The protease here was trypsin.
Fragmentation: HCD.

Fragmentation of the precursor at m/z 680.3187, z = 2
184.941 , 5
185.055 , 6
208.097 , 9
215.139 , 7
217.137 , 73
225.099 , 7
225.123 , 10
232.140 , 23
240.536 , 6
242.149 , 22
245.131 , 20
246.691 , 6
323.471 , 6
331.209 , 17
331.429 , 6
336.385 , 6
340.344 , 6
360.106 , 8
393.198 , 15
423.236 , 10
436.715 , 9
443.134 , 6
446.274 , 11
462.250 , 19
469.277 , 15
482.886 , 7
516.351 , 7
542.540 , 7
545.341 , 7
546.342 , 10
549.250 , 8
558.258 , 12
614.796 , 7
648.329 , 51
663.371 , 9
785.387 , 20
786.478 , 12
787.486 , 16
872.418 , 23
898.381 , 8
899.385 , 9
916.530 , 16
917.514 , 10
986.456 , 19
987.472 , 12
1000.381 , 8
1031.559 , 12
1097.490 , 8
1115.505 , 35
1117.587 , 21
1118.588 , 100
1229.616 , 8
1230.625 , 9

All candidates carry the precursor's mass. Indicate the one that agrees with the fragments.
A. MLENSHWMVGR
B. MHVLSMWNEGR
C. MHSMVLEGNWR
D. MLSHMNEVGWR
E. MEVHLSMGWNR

Answer: A, MLENSHWMVGR.

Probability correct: 99%
Labelled peaks: a2+ = 217.137; y5+ = 648.329; y9+ = 1115.505; y7+ = 872.418; y2+ = 232.140; y6+ = 785.387; b2+ = 245.131; y4+ = 462.250; y8+ = 986.456; y3+ = 331.209; y6++ = 393.198; y9++ = 558.258; y7++ = 436.715; b7+ iso1 = 899.385; y9-H2O+ = 1097.490; b7+ = 898.381; y9-H2O++ = 549.250; int(SH) = 225.099; y10++ = 614.796
Apparently also in the isolation window: LQSDELQVASIR (2+), giving b2+ = 242.149; y4+ = 446.274; y5+ = 545.341; y7+ = 786.478; y10+ = 1117.587